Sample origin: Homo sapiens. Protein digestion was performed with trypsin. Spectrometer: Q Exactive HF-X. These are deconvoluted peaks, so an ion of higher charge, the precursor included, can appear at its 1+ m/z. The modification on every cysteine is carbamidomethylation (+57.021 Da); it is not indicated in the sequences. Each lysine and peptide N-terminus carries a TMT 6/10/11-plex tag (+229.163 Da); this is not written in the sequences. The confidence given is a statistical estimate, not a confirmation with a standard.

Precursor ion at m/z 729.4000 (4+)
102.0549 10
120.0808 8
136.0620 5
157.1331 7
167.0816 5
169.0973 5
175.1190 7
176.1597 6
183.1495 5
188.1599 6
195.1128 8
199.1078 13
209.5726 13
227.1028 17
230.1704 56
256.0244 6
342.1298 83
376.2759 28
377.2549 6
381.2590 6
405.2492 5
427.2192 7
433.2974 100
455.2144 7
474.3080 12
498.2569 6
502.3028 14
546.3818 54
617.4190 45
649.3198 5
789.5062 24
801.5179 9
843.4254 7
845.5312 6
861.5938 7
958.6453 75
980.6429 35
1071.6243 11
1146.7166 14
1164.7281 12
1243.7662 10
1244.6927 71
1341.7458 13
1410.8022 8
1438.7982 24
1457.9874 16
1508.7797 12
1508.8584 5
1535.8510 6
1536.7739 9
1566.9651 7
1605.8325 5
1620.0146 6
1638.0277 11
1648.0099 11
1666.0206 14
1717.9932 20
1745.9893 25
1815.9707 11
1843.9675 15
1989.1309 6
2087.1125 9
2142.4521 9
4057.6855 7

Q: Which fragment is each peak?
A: 433.2974 y2 | 342.1298 int. PED | 1244.6927 b7-H3PO4 | 230.1704 intact tag | 546.3818 y3 | 617.4190 y4 | 980.6429 b5-H3PO4 | 376.2759 y1 | 1745.9893 b12-H3PO4 | 1438.7982 b9-H3PO4 | 227.1028 int. PE | 1843.9675 b12 | 502.3028 int. PPPPI | 1341.7458 b8-H3PO4 | 199.1078 int. PE-CO | 1508.7797 a9 | 1071.6243 y8 | 1815.9707 a12 | 102.0549 imm(E) | 2087.1125 b15-H3PO4 | 1536.7739 b9 | 195.1128 int. PP | 455.2144 int. IPED | 1535.8510 b10-H3PO4 | 845.5312 y6 | 405.2492 int. PPPI | 649.3198 int. PPIPED

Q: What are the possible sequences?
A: KGPRT(ph)PS(ph)PPPPIPEDIALGK
Est. probability: 99%

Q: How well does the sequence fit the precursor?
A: Theoretical m/z = 729.4007, thus error = -1.0 ppm.

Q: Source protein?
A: Zinc finger CCCH domain-containing protein 13 (ZC3H13, Q5T200), residues 259 to 278.

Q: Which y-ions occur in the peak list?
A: y1, y2, y3, y4, y6 and y8.

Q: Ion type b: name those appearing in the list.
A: b9 and b12.